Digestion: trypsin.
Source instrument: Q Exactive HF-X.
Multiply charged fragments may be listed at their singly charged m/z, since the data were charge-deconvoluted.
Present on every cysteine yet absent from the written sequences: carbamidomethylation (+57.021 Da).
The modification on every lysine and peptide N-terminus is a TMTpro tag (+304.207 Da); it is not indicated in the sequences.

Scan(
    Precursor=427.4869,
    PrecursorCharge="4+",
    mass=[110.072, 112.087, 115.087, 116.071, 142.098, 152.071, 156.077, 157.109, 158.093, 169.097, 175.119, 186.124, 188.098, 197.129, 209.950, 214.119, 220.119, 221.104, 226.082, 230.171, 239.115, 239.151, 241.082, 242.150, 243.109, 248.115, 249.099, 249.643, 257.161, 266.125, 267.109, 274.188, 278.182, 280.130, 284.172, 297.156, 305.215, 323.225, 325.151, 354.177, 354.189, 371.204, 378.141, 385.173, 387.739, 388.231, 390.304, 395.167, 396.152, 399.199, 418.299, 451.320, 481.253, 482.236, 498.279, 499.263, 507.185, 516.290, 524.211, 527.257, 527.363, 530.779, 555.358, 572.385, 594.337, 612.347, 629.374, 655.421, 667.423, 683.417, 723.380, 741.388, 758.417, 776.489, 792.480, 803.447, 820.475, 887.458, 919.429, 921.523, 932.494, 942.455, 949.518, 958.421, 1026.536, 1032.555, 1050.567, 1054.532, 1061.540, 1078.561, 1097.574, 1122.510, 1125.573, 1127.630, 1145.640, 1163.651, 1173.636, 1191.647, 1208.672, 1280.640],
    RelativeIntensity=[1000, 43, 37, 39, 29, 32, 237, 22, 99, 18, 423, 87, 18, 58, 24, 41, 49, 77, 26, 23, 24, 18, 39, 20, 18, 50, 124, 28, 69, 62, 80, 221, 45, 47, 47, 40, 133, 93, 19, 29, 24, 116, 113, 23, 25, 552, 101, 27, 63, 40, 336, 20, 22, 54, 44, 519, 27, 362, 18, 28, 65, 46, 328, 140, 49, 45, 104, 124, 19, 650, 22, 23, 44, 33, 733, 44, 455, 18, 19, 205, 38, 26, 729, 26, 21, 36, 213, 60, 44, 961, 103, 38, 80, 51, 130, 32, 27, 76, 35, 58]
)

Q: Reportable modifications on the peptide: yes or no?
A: No, nothing to report.

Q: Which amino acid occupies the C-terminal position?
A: Arginine, written R.

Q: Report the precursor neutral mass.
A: 1705.918 Da, which is the difference m/z − 1.00728 multiplied by 4.

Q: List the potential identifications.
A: LHQHEELQNVR, 99%

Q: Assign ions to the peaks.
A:
mz,ion
175.12,y1
274.19,y2
388.23,y3
516.29,y4
629.37,y5
758.42,y6
887.46,y7
418.30,b1
555.36,b2
278.18,b2++
683.42,b3
820.48,b4
949.52,b5
1078.56,b6
1191.65,b7
157.11,y1-H2O
158.09,y1-NH3
257.16,y2-NH3
371.20,y3-NH3
498.28,y4-H2O
499.26,y4-NH3
612.35,y5-NH3
741.39,y6-NH3
803.45,b4-NH3
932.49,b5-NH3
1061.54,b6-NH3
530.78,b6-H2O++
1173.64,b7-H2O
390.30,a1
527.36,a2
655.42,a3
792.48,a4
921.52,a5
1050.57,a6
1163.65,a7
186.12,internal-NV-CO
214.12,internal-NV
239.12,internal-HE-CO
242.15,internal-LQ
243.11,internal-QN
249.10,internal-HE-H2O
266.13,internal-HQ
267.11,internal-HE
378.14,internal-HEE-H2O
395.17,internal-QHE
396.15,internal-HEE
524.21,internal-QHEE
110.07,imm(H)
112.09,imm(R-NH3)
305.22,cleaved tag

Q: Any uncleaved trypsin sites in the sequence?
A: The peptide contains none.